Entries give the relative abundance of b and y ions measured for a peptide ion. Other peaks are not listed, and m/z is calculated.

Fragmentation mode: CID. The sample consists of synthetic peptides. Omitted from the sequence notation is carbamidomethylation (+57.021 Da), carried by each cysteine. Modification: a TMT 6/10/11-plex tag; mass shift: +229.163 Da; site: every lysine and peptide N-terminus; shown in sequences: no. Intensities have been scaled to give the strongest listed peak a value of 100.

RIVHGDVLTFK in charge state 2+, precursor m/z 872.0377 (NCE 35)
376.276 [31%] [y1]
386.271 [8%] [b1]
454.269 [3%] [b6++]
499.355 [3%] [b2]
503.803 [4%] [b7++]
523.344 [21%] [y2]
560.345 [9%] [b8++]
573.329 [2%] [y8++]
598.424 [6%] [b3]
610.869 [3%] [b9++]
624.392 [21%] [y3]
679.406 [2%] [y10++]
684.404 [4%] [b10++]
735.483 [9%] [b4]
737.476 [14%] [y4]
792.504 [15%] [b5]
836.544 [89%] [y5]
907.531 [100%] [b6]
951.571 [5%] [y6]
1006.600 [4%] [b7]
1008.593 [14%] [y7]
1119.684 [16%] [b8]
1145.652 [13%] [y8]
1220.731 [4%] [b9]
1244.720 [9%] [y9]
1357.804 [13%] [y10]
1367.800 [18%] [b10]

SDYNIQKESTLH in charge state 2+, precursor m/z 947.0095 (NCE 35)
317.202 [2%] [b1]
432.229 [29%] [b2]
457.241 [4%] [y4]
536.303 [2%] [y7++]
592.845 [5%] [y8++]
595.292 [9%] [b3]
649.867 [4%] [y9++]
654.372 [43%] [b7++]
709.335 [14%] [b4]
718.893 [39%] [b8++]
731.399 [7%] [y10++]
762.409 [25%] [b9++]
788.912 [12%] [y11++]
812.933 [100%] [b10++]
822.419 [16%] [b5]
869.475 [73%] [b11++]
950.478 [4%] [b6]
1071.600 [11%] [y7]
1184.684 [7%] [y8]
1298.727 [5%] [y9]
1307.736 [4%] [b7]
1436.779 [9%] [b8]
1461.790 [18%] [y10]
1576.817 [4%] [y11]
1624.858 [4%] [b10]
1737.942 [23%] [b11]

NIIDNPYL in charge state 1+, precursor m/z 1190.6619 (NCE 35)
344.213 [4%] [b1]
457.297 [13%] [b2]
570.381 [16%] [b3]
685.408 [100%] [b4]
799.451 [71%] [b5]
896.504 [9%] [b6]
1059.567 [29%] [b7]

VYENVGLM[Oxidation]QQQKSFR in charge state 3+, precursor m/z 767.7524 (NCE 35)
322.187 [1%] [y2]
329.239 [8%] [b1]
383.742 [2%] [y4++]
409.219 [2%] [y3]
447.772 [1%] [y5++]
492.302 [5%] [b2]
511.801 [2%] [y6++]
575.830 [4%] [y7++]
621.345 [9%] [b3]
649.348 [2%] [y8++]
705.890 [11%] [y9++]
734.401 [63%] [y10++]
735.387 [100%] [b4]
783.935 [1%] [y11++]
834.456 [12%] [b5]
840.956 [7%] [y12++]
891.477 [11%] [b6]
894.536 [3%] [y5]
905.478 [4%] [y13++]
947.019 [5%] [b12++]
987.009 [14%] [y14++]
990.535 [21%] [b13++]
1004.561 [24%] [b7]
1022.594 [7%] [y6]
1064.069 [10%] [b14++]
1150.653 [4%] [y7]
1151.597 [2%] [b8]
1279.655 [1%] [b9]

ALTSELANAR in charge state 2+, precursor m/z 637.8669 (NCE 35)
246.156 [4%] [y2]
301.207 [53%] [b1]
360.199 [6%] [y3]
414.291 [53%] [b2]
431.236 [10%] [y4]
515.339 [24%] [b3]
544.320 [89%] [y5]
602.371 [16%] [b4]
673.363 [12%] [y6]
731.414 [100%] [b5]
760.395 [40%] [y7]
844.498 [54%] [b6]
861.442 [64%] [y8]
915.535 [42%] [b7]
974.527 [74%] [y9]
1029.578 [24%] [b8]
1100.615 [28%] [b9]

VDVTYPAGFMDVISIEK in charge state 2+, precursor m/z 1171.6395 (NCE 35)
329.239 [2%] [b1]
376.276 [9%] [y1]
444.266 [49%] [b2]
505.318 [13%] [y2]
543.334 [23%] [b3]
618.402 [6%] [y3]
644.382 [38%] [b4]
705.434 [28%] [y4]
768.421 [1%] [y12++]
807.445 [62%] [b5]
818.518 [13%] [y5]
900.476 [2%] [y14++]
904.498 [5%] [b6]
917.587 [33%] [y6]
975.535 [13%] [b7]
1032.614 [15%] [y7]
1163.654 [3%] [y8]
1179.625 [3%] [b9]
1310.665 [11%] [b10]
1367.744 [16%] [y10]
1425.692 [19%] [b11]
1438.781 [5%] [y11]
1524.761 [8%] [b12]
1535.834 [100%] [y12]
1637.845 [9%] [b13]
1698.897 [14%] [y13]
1724.877 [2%] [b14]
1799.945 [11%] [y14]
1837.961 [1%] [b15]
1899.014 [10%] [y15]
1967.003 [5%] [b16]

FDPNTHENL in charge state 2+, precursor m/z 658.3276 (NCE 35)
375.187 [3%] [y3]
377.239 [2%] [b1]
471.238 [21%] [b6++]
492.266 [72%] [b2]
512.246 [8%] [y4]
535.759 [42%] [b7++]
592.780 [100%] [b8++]
613.294 [5%] [y5]
703.361 [6%] [b4]
804.409 [15%] [b5]
824.390 [32%] [y7]
939.417 [1%] [y8]
941.468 [10%] [b6]
1070.510 [2%] [b7]

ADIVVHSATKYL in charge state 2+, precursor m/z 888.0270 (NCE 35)
301.207 [10%] [b1]
416.234 [67%] [b2]
456.274 [1%] [y6++]
524.803 [1%] [y7++]
529.318 [49%] [b3]
574.337 [1%] [y8++]
623.871 [3%] [y9++]
628.387 [79%] [b4]
652.423 [17%] [y3]
727.455 [79%] [b5]
737.927 [10%] [y11++]
740.948 [67%] [b10++]
753.471 [28%] [y4]
822.480 [100%] [b11++]
824.508 [42%] [y5]
864.514 [28%] [b6]
911.540 [46%] [y6]
951.546 [25%] [b7]
1022.583 [6%] [b8]
1048.599 [94%] [y7]
1123.631 [4%] [b9]
1147.667 [46%] [y8]
1246.736 [31%] [y9]
1359.820 [25%] [y10]
1474.847 [6%] [y11]

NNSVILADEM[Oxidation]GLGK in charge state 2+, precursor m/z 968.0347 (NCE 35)
344.213 [5%] [b1]
376.276 [10%] [y1]
433.297 [21%] [y2]
458.256 [8%] [b2]
545.288 [23%] [b3]
546.381 [9%] [y3]
603.403 [17%] [y4]
644.357 [48%] [b4]
695.894 [1%] [y11++]
750.438 [10%] [y5]
757.441 [61%] [b5]
870.525 [49%] [b6]
879.481 [58%] [y6]
941.562 [33%] [b7]
994.508 [19%] [y7]
1056.589 [100%] [b8]
1065.545 [33%] [y8]
1178.629 [35%] [y9]
1185.631 [23%] [b9]
1291.713 [26%] [y10]
1332.667 [10%] [b10]
1389.688 [3%] [b11]
1390.781 [7%] [y11]
1477.813 [6%] [y12]
1502.772 [12%] [b12]
1559.794 [6%] [b13]
1591.856 [6%] [y13]

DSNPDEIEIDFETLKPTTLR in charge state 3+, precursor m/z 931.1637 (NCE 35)
288.203 [1%] [y2]
345.197 [11%] [b1]
389.251 [2%] [y3]
432.229 [7%] [b2]
472.808 [5%] [y6++]
529.350 [6%] [y7++]
546.272 [34%] [b3]
579.874 [20%] [y8++]
587.351 [38%] [y5]
643.325 [4%] [b4]
644.395 [6%] [y9++]
717.930 [100%] [y10++]
758.352 [35%] [b5]
775.443 [9%] [y11++]
831.985 [12%] [y12++]
887.394 [32%] [b6]
896.506 [7%] [y13++]
944.609 [16%] [y6]
953.048 [9%] [y14++]
1000.478 [16%] [b7]
1017.570 [30%] [y15++]
1057.693 [8%] [y7]
1075.083 [3%] [y16++]
1103.070 [63%] [b15++]
1123.609 [43%] [y17++]
1129.521 [21%] [b8]
1158.741 [14%] [y8]
1180.631 [7%] [y18++]
1202.120 [3%] [b17++]
1224.147 [27%] [y19++]
1242.605 [8%] [b9]
1252.644 [4%] [b18++]
1287.783 [10%] [y9]
1309.186 [14%] [b19++]
1357.632 [34%] [b10]
1434.852 [8%] [y10]
1504.700 [1%] [b11]
1549.879 [7%] [y11]
1633.743 [4%] [b12]
1662.963 [3%] [y12]
1734.791 [2%] [b13]
1792.005 [1%] [y13]
1847.875 [2%] [b14]